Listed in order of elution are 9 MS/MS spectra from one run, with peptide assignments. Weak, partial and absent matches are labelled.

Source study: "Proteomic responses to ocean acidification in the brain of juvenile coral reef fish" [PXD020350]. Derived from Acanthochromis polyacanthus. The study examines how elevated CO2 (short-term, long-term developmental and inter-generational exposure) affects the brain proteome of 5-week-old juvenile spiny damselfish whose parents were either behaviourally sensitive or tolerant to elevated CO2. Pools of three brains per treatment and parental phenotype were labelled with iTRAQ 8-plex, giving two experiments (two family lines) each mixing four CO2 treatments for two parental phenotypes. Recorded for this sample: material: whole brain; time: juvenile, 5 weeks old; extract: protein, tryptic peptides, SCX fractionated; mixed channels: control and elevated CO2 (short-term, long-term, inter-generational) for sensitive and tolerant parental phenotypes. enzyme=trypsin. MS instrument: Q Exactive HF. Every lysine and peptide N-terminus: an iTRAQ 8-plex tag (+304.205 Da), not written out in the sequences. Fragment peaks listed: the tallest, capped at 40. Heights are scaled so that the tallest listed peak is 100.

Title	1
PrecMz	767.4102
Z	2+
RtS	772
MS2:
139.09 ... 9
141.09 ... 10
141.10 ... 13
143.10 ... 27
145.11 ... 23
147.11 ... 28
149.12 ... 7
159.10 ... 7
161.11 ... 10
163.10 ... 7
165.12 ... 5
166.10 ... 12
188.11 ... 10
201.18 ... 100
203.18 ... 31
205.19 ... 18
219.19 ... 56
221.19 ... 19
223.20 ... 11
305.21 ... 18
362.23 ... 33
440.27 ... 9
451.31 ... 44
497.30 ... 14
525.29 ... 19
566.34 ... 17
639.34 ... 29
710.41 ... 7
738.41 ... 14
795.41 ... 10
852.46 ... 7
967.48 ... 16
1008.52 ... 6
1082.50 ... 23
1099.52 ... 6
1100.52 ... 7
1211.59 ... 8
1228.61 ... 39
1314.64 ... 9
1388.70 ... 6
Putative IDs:
1. GYNVNDDK via the M+1 peak: 99%
Explained intensity: 35%
Measured neutral mass: 1532.806 Da (M+1 peak)
What each peak is: 451.31: y1; 362.23: b1; 639.34: b3; 1082.50: b7; 525.29: b2; 305.21: intact tag; 566.34: y2; 967.48: b6; 738.41: b4; 497.30: a2; 795.41: y4; 852.46: b5; 710.41: a4; 1008.52: y6

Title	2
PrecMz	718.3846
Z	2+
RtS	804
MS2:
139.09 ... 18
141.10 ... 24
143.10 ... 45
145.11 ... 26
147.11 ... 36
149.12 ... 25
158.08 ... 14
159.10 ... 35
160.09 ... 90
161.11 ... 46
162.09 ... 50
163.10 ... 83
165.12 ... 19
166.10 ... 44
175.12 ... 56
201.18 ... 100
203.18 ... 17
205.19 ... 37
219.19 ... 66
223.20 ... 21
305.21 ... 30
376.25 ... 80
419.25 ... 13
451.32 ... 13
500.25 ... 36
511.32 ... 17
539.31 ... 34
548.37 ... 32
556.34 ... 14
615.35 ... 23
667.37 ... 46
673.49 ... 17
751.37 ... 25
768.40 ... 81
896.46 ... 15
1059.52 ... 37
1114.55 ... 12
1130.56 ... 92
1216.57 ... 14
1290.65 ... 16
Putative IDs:
1. AYQPPTGPSGR via the M+1 peak: 75%
Measured neutral mass: 1434.755 Da (M+1 peak)
What each peak is: 768.40: y8; 376.25: b1; 175.12: y1; 667.37: b3; 1059.52: y10; 539.31: b2; 305.21: intact tag; 751.37: y8-17; 511.32: a2; 896.46: y9

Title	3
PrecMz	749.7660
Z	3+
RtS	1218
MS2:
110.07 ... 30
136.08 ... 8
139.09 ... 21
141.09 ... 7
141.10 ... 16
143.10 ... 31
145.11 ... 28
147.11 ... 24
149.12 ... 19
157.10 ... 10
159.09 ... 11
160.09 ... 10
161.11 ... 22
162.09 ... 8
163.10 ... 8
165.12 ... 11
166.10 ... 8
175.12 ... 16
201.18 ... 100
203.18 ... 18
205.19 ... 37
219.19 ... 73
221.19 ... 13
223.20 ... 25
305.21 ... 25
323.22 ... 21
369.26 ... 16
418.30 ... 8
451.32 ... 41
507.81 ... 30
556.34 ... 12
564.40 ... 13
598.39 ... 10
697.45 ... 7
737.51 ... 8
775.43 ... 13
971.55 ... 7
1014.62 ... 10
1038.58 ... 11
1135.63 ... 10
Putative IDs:
1. KYGGPPPEDVFK via the M+1 peak: 99%
Explained intensity: 25%
Measured neutral mass: 2246.276 Da (M+1 peak)
What each peak is: 451.32: y1; 507.81: b4^2; 305.21: intact tag; 369.26: b1^2; 775.43: b9^2; 556.34: b5^2; 1038.58: y6; 598.39: y2; 1014.62: b4; 1135.63: y7; 737.51: b1; 136.08: immonium Y; 697.45: y3

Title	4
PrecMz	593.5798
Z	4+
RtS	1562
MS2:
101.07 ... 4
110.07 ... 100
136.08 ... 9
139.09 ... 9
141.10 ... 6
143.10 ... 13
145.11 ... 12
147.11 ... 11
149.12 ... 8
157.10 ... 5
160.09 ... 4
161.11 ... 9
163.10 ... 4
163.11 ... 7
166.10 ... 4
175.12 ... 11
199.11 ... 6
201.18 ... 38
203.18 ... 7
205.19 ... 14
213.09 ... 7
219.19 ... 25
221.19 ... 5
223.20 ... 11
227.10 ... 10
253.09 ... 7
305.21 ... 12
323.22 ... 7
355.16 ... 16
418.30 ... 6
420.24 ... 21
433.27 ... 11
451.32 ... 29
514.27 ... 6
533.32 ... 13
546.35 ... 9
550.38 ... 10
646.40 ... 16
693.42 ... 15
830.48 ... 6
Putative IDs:
1. DLLHDELPDLM[Oxidation]AHVK via the M+1 peak: 75%
Measured neutral mass: 2370.290 Da (M+1 peak)
What each peak is: 110.07: immonium H; 451.32: y1; 420.24: b1; 646.40: b3; 533.32: b2; 305.21: intact tag; 550.38: y2; 514.27: b6^2

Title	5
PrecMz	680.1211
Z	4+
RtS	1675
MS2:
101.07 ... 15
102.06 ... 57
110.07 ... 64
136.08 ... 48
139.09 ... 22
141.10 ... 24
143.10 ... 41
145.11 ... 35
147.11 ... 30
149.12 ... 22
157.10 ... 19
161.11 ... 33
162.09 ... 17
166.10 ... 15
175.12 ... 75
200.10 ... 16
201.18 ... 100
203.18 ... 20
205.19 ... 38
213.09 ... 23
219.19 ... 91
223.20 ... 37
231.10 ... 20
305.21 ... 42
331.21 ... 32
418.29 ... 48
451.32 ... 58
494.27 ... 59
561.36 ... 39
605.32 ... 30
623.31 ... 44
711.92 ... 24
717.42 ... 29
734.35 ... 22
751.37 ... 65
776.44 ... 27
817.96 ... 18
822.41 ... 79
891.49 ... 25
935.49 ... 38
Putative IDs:
1. LGKVDATEETELAQEYGVR via the M+1 peak: 99%
Explained intensity: 54%
Measured neutral mass: 2716.455 Da (M+1 peak)
What each peak is: 822.41: y7; 175.12: y1; 751.37: y6; 494.27: y4; 102.06: immonium E; 418.29: b1; 136.08: immonium Y; 623.31: y5; 305.21: intact tag; 561.36: b5^2; 935.49: y8; 331.21: y3; 776.44: b9^2; 891.49: b11^2; 711.92: b8^2; 213.09: internal TE-18; 734.35: y6-17; 231.10: internal TE; 157.10: internal GV; 817.96: b10-18^2; 200.10: internal AQ; 101.07: immonium Q

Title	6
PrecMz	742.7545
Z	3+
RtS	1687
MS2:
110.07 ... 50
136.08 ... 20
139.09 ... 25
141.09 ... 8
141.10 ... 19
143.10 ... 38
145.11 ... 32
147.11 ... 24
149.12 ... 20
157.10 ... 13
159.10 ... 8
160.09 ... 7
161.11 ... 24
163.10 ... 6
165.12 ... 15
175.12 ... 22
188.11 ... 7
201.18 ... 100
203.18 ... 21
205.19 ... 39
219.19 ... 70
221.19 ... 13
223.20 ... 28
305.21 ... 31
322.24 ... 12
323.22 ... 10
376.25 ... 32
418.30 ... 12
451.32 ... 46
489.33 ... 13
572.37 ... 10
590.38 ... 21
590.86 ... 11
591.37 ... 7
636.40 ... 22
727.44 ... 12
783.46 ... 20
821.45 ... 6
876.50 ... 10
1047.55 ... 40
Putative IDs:
1. AITHLNN[Deamidated]NFLFGQK: 35%
2. AITHLN[Deamidated]NNFLFGQK: 30%
3. AITHLNNN[Deamidated]FLFGQK: 30%
Too few site-determining ions to place the modification firmly.
Measured neutral mass: 2225.242 Da
What each peak is, assuming the first: 110.07: immonium H; 451.32: y1; 376.25: b1; 305.21: intact tag; 636.40: y3; 590.38: b3; 783.46: y4; 489.33: b2; 727.44: b4; 572.37: b3-18

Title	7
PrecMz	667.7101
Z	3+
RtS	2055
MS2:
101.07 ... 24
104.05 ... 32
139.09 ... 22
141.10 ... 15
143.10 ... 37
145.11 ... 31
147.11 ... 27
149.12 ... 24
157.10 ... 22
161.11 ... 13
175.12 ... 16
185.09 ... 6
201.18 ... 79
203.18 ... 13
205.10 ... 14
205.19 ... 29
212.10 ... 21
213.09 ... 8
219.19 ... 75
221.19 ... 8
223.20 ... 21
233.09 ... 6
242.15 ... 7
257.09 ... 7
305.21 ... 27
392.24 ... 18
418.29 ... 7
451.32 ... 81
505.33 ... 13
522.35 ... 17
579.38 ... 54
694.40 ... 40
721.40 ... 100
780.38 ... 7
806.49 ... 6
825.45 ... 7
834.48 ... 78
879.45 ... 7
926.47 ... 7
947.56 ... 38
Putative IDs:
1. SLTDLIQTMN[Deamidated]GAK: 90%
Explained intensity: 52%
Measured neutral mass: 2000.108 Da
What each peak is: 721.40: b4; 451.32: y1; 834.48: b5; 579.38: y3; 694.40: y4; 947.56: b6; 104.05: immonium M; 305.21: intact tag; 101.07: immonium Q; 392.24: b1; 522.35: y2; 205.10: internal TM-28; 505.33: b2; 242.15: internal IQ; 233.09: internal TM; 806.49: a5

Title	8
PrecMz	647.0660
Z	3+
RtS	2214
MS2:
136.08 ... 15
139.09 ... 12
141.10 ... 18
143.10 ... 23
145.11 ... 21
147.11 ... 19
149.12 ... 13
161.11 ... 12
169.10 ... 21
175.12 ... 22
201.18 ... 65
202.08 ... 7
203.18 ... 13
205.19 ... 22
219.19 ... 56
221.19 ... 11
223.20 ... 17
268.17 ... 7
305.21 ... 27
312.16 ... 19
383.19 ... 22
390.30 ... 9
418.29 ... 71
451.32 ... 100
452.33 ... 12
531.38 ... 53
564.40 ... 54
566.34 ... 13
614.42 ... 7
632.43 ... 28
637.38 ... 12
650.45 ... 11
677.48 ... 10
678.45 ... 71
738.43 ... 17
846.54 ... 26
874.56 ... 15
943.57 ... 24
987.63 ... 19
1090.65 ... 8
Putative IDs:
1. LLFPAVDSNLLK via the M+1 peak: 90%
2. LLFPAVDSN[Deamidated]LLK: 5%
A deamidated peptide is hard to tell from a heavier isotope of the unmodified one.
Explained intensity: 51%
Measured neutral mass: 1938.176 Da (M+1 peak)
What each peak is, assuming the first: 451.32: y1; 678.45: b3; 418.29: b1; 564.40: y2; 531.38: b2; 305.21: intact tag; 846.54: b5; 383.19: internal PAVD; 169.10: internal PA; 141.10: internal PA-28; 650.45: a3; 677.48: y3; 390.30: a1; 202.08: internal SN; 268.17: internal PAV

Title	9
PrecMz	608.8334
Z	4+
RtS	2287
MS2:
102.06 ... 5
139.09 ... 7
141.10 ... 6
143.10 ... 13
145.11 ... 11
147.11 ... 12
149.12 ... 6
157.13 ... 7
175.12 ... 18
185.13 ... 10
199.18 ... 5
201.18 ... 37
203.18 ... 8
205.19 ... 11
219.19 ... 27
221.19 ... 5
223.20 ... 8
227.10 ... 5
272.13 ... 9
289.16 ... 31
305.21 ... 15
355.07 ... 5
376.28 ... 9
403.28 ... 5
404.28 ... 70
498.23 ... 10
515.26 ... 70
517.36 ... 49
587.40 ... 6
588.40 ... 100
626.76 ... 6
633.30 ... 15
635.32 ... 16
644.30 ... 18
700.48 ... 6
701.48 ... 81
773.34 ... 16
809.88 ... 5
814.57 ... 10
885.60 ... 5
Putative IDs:
1. VLALSELSM[Oxidation]HSENLLLEGR via the M+1 peak: 50%
2. VLALSELSM[Oxidation]HSEN[Deamidated]LLLEGR: 5%
A deamidated peptide is hard to tell from a heavier isotope of the unmodified one.
Measured neutral mass: 2431.304 Da (M+1 peak)
What each peak is, assuming the first: 588.40: b3; 701.48: b4; 404.28: b1; 517.36: b2; 175.12: y1; 305.21: intact tag; 185.13: internal LA; 376.28: a1; 157.13: internal LA-28; 102.06: immonium E